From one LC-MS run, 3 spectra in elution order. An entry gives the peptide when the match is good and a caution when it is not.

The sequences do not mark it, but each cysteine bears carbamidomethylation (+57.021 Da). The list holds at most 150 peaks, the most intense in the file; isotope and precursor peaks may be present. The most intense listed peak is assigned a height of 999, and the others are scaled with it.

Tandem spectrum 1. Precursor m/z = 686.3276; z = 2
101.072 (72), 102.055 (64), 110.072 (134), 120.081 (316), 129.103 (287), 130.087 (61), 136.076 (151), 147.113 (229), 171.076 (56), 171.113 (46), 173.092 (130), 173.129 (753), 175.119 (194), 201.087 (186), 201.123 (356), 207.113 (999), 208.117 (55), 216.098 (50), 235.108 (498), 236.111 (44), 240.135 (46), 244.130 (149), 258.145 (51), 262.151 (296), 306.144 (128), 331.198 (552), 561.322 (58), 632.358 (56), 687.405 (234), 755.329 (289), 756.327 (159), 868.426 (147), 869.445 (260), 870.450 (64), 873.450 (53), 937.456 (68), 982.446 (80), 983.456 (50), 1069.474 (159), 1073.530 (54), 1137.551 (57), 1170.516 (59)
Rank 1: SFAEASM[Oxidation]ATALEK
Confidence in the match: near certain, 99%
Ions assigned:
207.113  a2
235.108  b2
120.081  imm(F)
129.103  y1-H2O
147.113  y1
244.130  ATA internal
306.144  b3
937.456  y9
102.055  imm(E)
130.087  y1-NH3
561.322  y5
1137.551  y11
632.358  y6
208.117  a2 isotope
258.145  y2-H2O
236.111  b2 isotope

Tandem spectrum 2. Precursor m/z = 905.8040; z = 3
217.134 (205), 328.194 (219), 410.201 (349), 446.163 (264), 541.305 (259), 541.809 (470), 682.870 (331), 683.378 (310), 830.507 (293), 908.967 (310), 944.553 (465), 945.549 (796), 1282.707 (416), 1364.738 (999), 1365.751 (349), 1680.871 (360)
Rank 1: GPFENLLQHLSDPWHNTIINTIR
Confidence in the match: toss-up, 60%
Ions assigned:
1364.738  y11
944.553  y8
1365.751  y11 isotope
682.870  y11++
908.967  y15++
830.507  y7
541.305  y9++

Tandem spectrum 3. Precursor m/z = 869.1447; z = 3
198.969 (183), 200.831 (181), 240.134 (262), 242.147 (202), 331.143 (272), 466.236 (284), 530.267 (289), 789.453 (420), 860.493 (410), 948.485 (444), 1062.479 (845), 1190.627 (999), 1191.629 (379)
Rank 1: IGHLGNLNELQLLGCLAGVEMILK
Confidence in the match: toss-up, 60%
Ions assigned:
1190.627  y11
948.485  b9
789.453  y7
860.493  y8
1191.629  y11 isotope
466.236  b9-NH3++
331.143  LGC internal

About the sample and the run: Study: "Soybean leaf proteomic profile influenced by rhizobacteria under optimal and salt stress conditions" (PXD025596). Sample origin: Glycine max. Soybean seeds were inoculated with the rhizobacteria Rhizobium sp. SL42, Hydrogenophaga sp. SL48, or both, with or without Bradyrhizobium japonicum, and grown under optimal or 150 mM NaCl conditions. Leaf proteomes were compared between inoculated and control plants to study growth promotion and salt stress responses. Sample details: material: leaf; setting: growth chamber, vermiculite; time: 28 days after planting. Proteins were digested with trypsin. Measured on Q Exactive HF.